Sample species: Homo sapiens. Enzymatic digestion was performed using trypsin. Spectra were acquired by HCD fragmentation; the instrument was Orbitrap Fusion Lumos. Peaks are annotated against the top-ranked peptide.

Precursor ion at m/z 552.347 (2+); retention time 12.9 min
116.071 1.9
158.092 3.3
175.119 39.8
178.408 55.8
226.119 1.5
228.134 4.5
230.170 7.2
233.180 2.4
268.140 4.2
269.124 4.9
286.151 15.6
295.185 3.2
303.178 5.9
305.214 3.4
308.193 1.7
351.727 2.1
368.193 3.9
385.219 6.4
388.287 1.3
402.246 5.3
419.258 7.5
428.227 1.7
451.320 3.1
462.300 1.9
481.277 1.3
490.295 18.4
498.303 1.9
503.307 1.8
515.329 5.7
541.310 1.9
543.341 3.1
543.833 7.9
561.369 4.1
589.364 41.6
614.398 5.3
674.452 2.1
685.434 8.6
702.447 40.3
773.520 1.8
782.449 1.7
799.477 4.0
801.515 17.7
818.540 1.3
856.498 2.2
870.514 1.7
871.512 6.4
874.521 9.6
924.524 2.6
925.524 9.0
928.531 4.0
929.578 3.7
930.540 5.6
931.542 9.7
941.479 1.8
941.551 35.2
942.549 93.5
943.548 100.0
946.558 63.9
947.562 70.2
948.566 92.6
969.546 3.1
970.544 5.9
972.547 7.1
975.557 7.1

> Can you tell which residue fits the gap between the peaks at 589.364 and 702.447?
The gap amounts to 113.083; the matching residue is leucine or isoleucine (L/I) at residue mass 113.084.

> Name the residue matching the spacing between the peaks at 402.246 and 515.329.
Observed difference: 113.083. Matching residue: leucine or isoleucine (L/I). Residue mass: 113.084.

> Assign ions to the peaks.
175.119 [y1] | 303.178 [y2] | 402.246 [y3] | 515.329 [y4] | 614.398 [y5] | 685.434 [y6] | 419.258 [b1] | 490.295 [b2] | 589.364 [b3] | 702.447 [b4] | 801.515 [b5] | 929.578 [b6] | 158.092 [y1-NH3] | 286.151 [y2-NH3] | 385.219 [y3-NH3] | 498.303 [y4-NH3] | 462.300 [a2] | 561.369 [a3] | 674.452 [a4] | 773.520 [a5] | 543.341 [prec-H2O++] | 543.833 [prec-NH3++] | 305.214 [tag ion]

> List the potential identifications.
[+304.2071]-NAVIVQR
Match confidence: 99%

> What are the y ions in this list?
y1, y2, y3, y4, y5 and y6.

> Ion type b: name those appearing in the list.
b1, b2, b3, b4, b5 and b6.

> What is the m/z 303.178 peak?
For m/z 303.178, the assignment is y2: the last 2 residues (QR), charge 1+.